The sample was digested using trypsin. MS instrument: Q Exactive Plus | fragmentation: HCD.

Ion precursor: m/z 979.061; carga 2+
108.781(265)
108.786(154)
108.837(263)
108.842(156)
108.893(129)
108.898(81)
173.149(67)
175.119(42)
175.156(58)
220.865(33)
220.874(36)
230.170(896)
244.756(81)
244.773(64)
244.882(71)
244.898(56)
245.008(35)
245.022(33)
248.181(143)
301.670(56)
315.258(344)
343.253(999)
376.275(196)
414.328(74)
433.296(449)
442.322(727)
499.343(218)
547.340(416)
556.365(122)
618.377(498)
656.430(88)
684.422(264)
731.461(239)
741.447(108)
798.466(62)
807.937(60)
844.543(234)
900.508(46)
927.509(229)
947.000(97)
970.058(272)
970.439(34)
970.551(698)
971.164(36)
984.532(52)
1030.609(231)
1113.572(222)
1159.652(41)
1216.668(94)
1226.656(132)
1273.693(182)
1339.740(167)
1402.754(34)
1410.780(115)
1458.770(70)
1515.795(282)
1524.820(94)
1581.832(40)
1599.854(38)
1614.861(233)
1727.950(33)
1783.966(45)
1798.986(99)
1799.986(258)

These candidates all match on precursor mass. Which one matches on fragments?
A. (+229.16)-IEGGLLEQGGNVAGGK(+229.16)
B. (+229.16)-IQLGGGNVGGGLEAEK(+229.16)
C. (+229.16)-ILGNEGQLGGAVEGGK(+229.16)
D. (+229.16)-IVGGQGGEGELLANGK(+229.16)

(+229.16)-IVGGQGGEGELLANGK(+229.16), choice D.

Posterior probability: 0.99
Fragment annotation:
y1: 376.275
y2: 433.296
y3: 547.340
y4: 618.377
y5: 731.461
y6: 844.543
y8: 1030.609
y9: 1159.652
y10: 1216.668
y11: 1273.693
y13: 1458.770
y14: 1515.795
y15: 1614.861
y15^2: 807.937
b1: 343.253
b2: 442.322
b3: 499.343
b4: 556.365
b5: 684.422
b6: 741.447
b7: 798.466
b8: 927.509
b9: 984.532
b10: 1113.572
b11: 1226.656
b12: 1339.740
b13: 1410.780
b14: 1524.820
b15: 1581.832
a1: 315.258
a2: 414.328
a5: 656.430
precursor-H2O^2: 970.058
precursor-NH3^2: 970.551
whole tag: 230.170